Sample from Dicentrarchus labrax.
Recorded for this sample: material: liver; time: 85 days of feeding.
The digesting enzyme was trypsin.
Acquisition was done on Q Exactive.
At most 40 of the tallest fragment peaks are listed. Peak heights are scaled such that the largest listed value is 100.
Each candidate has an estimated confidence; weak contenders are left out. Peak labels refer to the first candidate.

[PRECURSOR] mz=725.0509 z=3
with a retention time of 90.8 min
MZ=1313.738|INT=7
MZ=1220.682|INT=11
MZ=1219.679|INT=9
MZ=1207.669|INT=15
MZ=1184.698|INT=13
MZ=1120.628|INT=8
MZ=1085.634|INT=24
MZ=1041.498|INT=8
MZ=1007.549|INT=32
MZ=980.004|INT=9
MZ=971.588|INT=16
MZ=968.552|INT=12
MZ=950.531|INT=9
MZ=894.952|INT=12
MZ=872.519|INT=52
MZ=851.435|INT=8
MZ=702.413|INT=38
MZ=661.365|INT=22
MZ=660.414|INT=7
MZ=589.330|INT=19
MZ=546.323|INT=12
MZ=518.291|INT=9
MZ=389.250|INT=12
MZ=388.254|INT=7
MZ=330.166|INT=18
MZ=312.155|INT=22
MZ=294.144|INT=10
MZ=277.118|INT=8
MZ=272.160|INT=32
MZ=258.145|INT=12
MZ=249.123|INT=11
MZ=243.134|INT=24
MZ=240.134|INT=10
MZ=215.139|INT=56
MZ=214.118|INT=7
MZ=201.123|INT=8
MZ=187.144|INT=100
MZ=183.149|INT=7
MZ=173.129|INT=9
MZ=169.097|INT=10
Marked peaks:
173.129: int LS-CO
187.144: a2
201.123: int LS
214.118: int VN
215.139: b2
240.134: int GLS-H2O
258.145: int GLS
272.160: b3
389.250: y4
518.291: y5
589.330: y6
702.413: y7
851.435: y17++
872.519: y9
894.952: y18++
971.588: y10
980.004: y20++
1085.634: y11
1184.698: y12
1313.738: y13
Best hit: TLGLSDSGEEVNVGILAEGGKK
ID confidence: firm, 99%
Molecular formula: C92H157N25O35
Precursor error: +1.6 ppm
Bond coverage: 13 of 21
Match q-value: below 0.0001
Protein match: Protein disulfide-isomerase A4 (PDIA4, E6ZII6)
Precursor neutral mass: 2172.131 Da
Likely also present: IESLGYQLSALQK (2+, m/z 725.40): b2 243.134, b3 330.166, y3 388.254, y5 546.323, y8 950.531, y9 1007.549, y10 1120.628, y11 1207.669